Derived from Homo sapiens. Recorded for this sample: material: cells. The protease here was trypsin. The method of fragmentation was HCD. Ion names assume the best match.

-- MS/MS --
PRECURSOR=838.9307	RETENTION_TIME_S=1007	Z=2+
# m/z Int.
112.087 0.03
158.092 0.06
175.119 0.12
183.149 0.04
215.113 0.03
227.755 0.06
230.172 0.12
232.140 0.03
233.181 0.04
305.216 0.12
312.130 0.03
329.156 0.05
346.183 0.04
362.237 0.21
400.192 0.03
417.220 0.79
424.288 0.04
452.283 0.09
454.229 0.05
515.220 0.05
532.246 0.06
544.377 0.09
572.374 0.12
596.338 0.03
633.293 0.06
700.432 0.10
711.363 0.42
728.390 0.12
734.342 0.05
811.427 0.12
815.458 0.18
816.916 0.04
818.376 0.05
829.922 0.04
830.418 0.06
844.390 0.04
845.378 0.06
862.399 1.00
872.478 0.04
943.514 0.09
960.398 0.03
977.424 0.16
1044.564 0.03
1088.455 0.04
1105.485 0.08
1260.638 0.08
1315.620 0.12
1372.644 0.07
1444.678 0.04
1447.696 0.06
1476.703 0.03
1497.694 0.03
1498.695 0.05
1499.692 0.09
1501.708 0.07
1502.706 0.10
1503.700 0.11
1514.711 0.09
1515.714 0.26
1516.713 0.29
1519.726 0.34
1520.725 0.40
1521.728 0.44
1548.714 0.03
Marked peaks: 112.09 [immonium R-NH3], 158.09 [y1-NH3], 175.12 [y1], 215.11 [y2-NH3], 232.14 [y2], 305.22 [tag ion], 329.16 [y3-NH3], 346.18 [y3], 362.24 [b1], 400.19 [y4-NH3], 417.22 [y4], 454.23 [internal-PLQD], 515.22 [y5-NH3], 532.25 [y5], 544.38 [a3], 572.37 [b3], 633.29 [y6], 700.43 [b4], 734.34 [y7], 815.46 [b5], 829.92 [parent-H2O++], 830.42 [parent-NH3++], 844.39 [y9-H2O], 845.38 [y9-NH3], 862.40 [y9], 872.48 [b6], 943.51 [b7], 960.40 [y10-NH3], 977.42 [y10], 1044.56 [b8], 1088.46 [y11-NH3], 1105.49 [y11], 1260.64 [b10], 1315.62 [y13]
What it could be: {"[+304.2071]-GPLQDGATTDANGR": 0.99}
Mods: a TMTpro tag on the N-terminus
Theoretical neutral mass: 1675.8450 Da
Mass error: +1.1 ppm
Cleavages seen: 12 of 13
Protein match: [F-actin]-monooxygenase MICAL3 (MICAL3, Q7RTP6)
Location: 843-856
Measured neutral mass: 1675.847 Da